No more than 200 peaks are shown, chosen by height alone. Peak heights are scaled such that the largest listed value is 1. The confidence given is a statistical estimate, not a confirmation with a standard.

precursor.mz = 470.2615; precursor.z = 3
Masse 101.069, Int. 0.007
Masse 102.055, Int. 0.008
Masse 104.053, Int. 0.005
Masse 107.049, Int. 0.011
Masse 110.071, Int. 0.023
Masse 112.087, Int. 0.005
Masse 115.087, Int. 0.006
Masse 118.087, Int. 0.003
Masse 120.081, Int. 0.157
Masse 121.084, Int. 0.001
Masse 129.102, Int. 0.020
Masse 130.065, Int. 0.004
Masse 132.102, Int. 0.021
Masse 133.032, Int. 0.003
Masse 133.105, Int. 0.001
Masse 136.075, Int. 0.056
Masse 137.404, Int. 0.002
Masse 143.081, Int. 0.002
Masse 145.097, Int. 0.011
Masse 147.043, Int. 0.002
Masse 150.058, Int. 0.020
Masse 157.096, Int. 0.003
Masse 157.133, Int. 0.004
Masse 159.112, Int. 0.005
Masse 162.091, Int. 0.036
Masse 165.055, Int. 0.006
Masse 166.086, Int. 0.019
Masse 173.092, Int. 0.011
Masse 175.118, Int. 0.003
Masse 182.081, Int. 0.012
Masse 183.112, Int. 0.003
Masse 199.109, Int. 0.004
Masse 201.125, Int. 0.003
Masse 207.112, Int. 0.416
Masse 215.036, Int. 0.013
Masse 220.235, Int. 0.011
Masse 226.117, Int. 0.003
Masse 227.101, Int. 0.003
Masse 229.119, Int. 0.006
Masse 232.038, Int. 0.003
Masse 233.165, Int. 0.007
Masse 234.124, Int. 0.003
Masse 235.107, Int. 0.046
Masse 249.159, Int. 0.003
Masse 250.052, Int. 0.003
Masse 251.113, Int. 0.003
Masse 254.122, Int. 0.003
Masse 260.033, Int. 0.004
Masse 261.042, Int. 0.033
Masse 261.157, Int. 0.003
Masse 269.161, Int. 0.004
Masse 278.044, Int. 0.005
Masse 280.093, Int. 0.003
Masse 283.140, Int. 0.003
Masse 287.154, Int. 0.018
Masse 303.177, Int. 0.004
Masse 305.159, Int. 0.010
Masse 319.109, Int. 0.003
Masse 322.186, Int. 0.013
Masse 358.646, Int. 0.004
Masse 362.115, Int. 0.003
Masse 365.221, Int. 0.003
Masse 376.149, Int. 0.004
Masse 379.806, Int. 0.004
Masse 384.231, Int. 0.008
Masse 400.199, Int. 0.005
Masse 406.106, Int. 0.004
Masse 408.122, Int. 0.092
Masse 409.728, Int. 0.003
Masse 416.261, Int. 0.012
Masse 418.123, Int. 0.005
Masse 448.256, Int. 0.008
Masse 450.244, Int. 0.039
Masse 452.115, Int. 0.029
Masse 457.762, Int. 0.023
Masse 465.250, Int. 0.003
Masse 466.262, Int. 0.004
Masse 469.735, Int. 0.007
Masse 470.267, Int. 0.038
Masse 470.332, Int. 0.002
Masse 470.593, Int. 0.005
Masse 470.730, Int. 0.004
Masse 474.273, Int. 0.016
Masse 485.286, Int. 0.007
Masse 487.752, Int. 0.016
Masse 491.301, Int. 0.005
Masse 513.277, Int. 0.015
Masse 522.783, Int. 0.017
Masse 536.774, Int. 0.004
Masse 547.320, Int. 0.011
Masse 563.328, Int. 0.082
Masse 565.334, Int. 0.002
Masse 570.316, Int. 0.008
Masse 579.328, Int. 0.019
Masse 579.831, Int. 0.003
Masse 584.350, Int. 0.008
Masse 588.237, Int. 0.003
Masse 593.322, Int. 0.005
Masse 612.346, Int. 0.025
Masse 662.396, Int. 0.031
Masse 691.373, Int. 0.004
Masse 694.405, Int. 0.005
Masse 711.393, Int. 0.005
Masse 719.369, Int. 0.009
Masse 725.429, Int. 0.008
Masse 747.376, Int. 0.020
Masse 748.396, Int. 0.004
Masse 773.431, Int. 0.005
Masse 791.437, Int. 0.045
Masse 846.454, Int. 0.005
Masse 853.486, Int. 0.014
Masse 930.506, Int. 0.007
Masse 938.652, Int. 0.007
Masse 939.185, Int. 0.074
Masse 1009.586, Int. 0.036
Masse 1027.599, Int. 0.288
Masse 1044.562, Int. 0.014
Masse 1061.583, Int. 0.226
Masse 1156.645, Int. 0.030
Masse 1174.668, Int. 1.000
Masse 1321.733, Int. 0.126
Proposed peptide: SFLNREVLQRF
Probability correct: 0.99
Mods: none
Precursor mass error: +0.3 ppm
Cleavages seen: 10 of 10
Source protein: Xaa-Pro dipeptidase (PEPD, P12955)
Residues: 433-443
Taxon: Homo sapiens
Order not shown by the fragments: none
Peak annotations: 166.086 -> y1; 322.186 -> y2; 450.244 -> y3; 563.328 -> y4; 662.396 -> y5; 791.437 -> y6; 474.273 -> y7(2+); 1061.583 -> y8; 1174.668 -> y9; 1321.733 -> y10; 235.107 -> b2; 747.376 -> b6; 305.159 -> y2-NH3; 773.431 -> y6-H2O; 930.506 -> y7-NH3; 1044.562 -> y8-NH3; 522.783 -> y8-NH3(2+); 1156.645 -> y9-H2O; 579.328 -> y9-NH3(2+); 207.112 -> a2; 201.125 -> int(EV-CO); 229.119 -> int(EV); 233.165 -> int(FL-CO); 261.157 -> int(FL); 384.231 -> int(LNR); 513.277 -> int(LNRE); 101.069 -> Imm-Q; 102.055 -> Imm-E; 112.087 -> Imm-R-NH3; 120.081 -> Imm-F; 121.084 -> Imm-F iso1; 579.831 -> y9-NH3(2+) iso1

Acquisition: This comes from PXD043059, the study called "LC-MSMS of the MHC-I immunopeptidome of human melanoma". The sample was sourced from Homo sapiens. Peptides analyzed as is, no protease digest. For these measurements the instrument was orbitrap.